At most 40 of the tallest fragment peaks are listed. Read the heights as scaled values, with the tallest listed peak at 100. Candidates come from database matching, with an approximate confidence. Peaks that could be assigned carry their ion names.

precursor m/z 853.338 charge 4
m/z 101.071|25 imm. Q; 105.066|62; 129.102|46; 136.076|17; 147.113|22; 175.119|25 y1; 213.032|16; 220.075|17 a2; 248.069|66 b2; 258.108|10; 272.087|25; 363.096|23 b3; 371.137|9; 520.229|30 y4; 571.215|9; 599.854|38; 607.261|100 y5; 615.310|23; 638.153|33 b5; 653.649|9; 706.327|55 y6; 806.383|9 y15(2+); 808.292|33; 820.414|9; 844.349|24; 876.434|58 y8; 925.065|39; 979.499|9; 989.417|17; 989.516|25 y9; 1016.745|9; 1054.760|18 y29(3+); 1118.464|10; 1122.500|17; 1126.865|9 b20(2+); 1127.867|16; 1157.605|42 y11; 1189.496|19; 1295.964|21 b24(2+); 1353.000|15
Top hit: SC[Carbamidomethyl]DC[Carbamidomethyl]DPMGSQDGGRC[Carbamidomethyl]DSHDDPALGLVSGQC[Carbamidomethyl]R picked at isotope +1
Conf.: 90%
PTMs: carbamidomethylation on C2, carbamidomethylation on C4, carbamidomethylation on C15 and carbamidomethylation on C30 | Calculated monoisotopic mass: 3408.3282 Da | Organism: Homo sapiens | Precursor neutral mass: 3409.323 Da (M+1 peak) | Order taken from the database: S1-C2, C4-D5, P6-D16, S17-D20, P21-A22, G28-C30

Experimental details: The sample originates from Homo sapiens. Digestion enzyme: trypsin. MS/MS fragmentation: HCD.